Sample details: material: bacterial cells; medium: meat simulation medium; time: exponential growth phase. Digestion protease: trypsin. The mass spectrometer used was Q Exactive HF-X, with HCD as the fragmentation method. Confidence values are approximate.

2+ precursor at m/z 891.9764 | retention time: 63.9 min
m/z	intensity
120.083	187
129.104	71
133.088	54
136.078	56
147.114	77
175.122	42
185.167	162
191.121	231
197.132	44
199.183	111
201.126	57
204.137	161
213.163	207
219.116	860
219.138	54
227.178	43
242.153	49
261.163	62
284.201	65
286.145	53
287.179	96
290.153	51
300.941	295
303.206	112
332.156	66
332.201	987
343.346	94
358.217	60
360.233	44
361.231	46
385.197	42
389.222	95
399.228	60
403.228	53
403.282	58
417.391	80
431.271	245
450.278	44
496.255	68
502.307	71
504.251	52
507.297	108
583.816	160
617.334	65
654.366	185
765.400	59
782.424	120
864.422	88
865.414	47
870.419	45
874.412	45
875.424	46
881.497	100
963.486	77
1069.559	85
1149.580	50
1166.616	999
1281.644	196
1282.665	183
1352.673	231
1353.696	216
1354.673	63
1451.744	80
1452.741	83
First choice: AFIVADPGMVQFGFVGK
Probability correct: 99%
PTMs: none | Chemical formula: C85H127N19O21S | Precursor error: +11.7 ppm | Bond coverage: 14 of 16 | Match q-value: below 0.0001 | Source protein: Aldehyde-alcohol dehydrogenase (adhE, A0AB35G039) | Species: Leuconostoc gelidum
Fragment annotation: 1166.616 (y11) | 332.201 (b3) | 219.116 (b2) | 431.271 (b4) | 191.121 (a2) | 1352.673 (y13) | 213.163 (IV internal) | 1281.644 (y12) | 120.083 (immonium F) | 654.366 (y6) | 185.167 (IV-CO internal) | 204.137 (y2) | 583.816 (y11++) | 782.424 (y7) | 303.206 (y3) | 507.297 (y5) | 881.497 (y8) | 1069.559 (y10) | 1452.741 (y14 isotope) | 1451.744 (y14) | 147.114 (y1) | 502.307 (b5) | 129.104 (y1-H2O) | 617.334 (b6) | 284.201 (IVA internal) | 261.163 (FI internal) | 399.228 (IVAD internal) | 765.400 (y7-NH3) | 286.145 (VAD internal) | 1149.580 (y11-NH3) | 360.233 (FIV internal) | 450.278 (y4) | 385.197 (PGMV internal)